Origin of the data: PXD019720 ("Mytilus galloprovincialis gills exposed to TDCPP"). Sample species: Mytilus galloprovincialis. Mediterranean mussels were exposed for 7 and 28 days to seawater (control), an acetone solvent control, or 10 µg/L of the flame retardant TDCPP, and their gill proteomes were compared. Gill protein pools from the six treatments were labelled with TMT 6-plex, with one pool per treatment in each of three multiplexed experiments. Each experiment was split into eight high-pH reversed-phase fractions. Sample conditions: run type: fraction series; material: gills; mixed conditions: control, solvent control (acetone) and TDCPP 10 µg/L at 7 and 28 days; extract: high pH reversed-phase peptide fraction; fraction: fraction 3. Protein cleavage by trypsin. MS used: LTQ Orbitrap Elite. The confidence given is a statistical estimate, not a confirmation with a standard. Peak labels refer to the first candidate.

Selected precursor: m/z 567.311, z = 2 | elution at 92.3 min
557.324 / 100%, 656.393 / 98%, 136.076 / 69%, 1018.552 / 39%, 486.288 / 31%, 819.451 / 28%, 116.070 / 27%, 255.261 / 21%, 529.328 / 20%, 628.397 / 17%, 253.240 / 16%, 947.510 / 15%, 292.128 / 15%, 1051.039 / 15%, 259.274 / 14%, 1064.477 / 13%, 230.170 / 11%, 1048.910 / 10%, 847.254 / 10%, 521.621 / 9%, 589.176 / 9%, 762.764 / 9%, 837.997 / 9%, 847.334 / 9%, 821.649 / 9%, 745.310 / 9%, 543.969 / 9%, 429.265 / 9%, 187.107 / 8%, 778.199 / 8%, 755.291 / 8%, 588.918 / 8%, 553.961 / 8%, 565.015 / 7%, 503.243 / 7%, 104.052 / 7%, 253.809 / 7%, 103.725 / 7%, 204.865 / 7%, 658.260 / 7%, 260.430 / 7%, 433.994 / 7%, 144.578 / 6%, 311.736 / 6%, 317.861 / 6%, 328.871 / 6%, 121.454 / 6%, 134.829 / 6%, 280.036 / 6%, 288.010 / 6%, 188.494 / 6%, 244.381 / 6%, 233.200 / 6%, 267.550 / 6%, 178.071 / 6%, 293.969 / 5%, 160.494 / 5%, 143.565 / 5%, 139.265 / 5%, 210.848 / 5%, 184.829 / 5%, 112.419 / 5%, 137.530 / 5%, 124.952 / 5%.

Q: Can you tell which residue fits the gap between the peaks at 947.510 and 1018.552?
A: The interval measures 71.042 and matches alanine (A), residue mass 71.037.

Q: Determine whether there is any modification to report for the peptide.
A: Yes, the peptide bears a TMT 6/10/11-plex tag on the N-terminus.

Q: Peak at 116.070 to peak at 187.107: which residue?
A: The match is alanine (A): gap 71.037, residue mass 71.037.

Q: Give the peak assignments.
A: 116.070 (y1 +P), 187.107 (y2 +A), 429.265 (b3 +[+229.1629]-GAA), 486.288 (b4 +G), 557.324 (b5 +A), 656.393 (b6 +V), 819.451 (b7 +Y), 947.510 (b8 +Q), 1018.552 (b9 +A), 529.328 (a5), 628.397 (a6), 292.128 (int YQ), 136.076 (immonium Y), 230.170 (intact tag)

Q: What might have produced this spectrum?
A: [+229.1629]-GAAGAVYQAP (confident)

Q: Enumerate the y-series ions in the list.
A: y1 and y2.

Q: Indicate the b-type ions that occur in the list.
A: b3, b4, b5, b6, b7, b8 and b9.